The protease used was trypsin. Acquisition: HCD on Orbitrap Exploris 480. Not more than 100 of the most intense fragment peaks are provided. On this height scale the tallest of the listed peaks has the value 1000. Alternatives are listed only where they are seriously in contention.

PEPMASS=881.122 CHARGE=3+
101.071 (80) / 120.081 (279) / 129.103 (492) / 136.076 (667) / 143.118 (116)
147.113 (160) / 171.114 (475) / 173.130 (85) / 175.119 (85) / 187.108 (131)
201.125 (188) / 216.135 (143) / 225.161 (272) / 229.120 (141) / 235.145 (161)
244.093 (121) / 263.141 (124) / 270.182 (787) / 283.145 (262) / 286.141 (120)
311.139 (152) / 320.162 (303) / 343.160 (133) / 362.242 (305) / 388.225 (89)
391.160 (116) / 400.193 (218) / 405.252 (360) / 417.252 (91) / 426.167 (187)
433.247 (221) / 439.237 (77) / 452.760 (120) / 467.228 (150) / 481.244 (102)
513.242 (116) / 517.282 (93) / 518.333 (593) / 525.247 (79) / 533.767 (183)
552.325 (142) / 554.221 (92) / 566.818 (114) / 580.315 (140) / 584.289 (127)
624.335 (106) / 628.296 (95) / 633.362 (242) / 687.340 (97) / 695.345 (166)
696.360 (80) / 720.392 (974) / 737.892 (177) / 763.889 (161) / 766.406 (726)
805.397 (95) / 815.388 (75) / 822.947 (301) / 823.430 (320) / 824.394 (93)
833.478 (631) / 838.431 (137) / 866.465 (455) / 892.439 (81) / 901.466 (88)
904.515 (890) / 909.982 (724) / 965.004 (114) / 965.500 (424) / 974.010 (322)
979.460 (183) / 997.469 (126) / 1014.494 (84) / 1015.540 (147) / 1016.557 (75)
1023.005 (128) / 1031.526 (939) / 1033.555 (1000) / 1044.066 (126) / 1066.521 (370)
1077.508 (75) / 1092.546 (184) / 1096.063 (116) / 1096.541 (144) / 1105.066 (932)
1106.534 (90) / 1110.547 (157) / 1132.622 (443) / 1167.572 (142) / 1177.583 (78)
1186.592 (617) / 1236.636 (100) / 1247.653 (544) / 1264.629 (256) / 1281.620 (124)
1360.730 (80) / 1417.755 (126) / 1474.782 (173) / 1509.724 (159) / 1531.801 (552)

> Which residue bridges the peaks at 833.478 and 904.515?
The residue matching the gap of 71.037 is alanine (A), residue mass 71.037.

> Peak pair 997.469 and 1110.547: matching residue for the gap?
gap=113.078; residue=leucine or isoleucine (L/I); residue mass=113.084

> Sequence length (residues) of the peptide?
Residues: 26.

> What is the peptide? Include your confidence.
1. IGVYFDQSSIGGGLDVEALSDGVSKK, 0.99

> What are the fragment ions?
imm. Q at 101.071, imm. F at 120.081, y1-H2O at 129.103, imm. Y at 136.076, a2 at 143.118, y1 at 147.113, b2 at 171.114, SI-CO internal at 173.130, VS internal at 187.108, SI internal at 201.125, SK internal at 216.135, LD internal at 229.120, VY-CO internal at 235.145, DQ internal at 244.093, VY internal at 263.141, b3 at 270.182, YF-CO internal at 283.145, GLD internal at 286.141, YF internal at 311.139, GVY internal at 320.162, GGLD internal at 343.160, y3 at 362.242, FDQ internal at 391.160, a4 at 405.252, YFD internal at 426.167, b4 at 433.247, y9++ at 452.760, GVYF internal at 467.228, y10++ at 517.282, y5 at 518.333, y11++ at 566.818, b5 at 580.315, y12++ at 624.335, y6 at 633.362, b6 at 695.345, y7 at 720.392, y15++ at 737.892, y16++ at 766.406, b7-H2O at 805.397, y17++ at 822.947, y8 at 833.478, y18++ at 866.465, y19-NH3++ at 901.466, y9 at 904.515, y19++ at 909.982, y20-H2O++ at 965.004, y20-NH3++ at 965.500, y20++ at 974.010, b9-H2O at 979.460, b9 at 997.469, y10-H2O at 1015.540, y21-NH3++ at 1023.005, y21++ at 1031.526, y10 at 1033.555, b10-H2O at 1092.546, y22-H2O++ at 1096.063, y22-NH3++ at 1096.541, y22++ at 1105.066, b10 at 1110.547, y11 at 1132.622, b11 at 1167.572, y23-H2O++ at 1177.583, y23++ at 1186.592, y12 at 1247.653, y25++ at 1264.629, b13 at 1281.620, y13 at 1360.730, y14 at 1417.755, y15 at 1474.782, b15 at 1509.724, y16 at 1531.801

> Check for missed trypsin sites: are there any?
Cleavage was missed after K25, for a total of 1.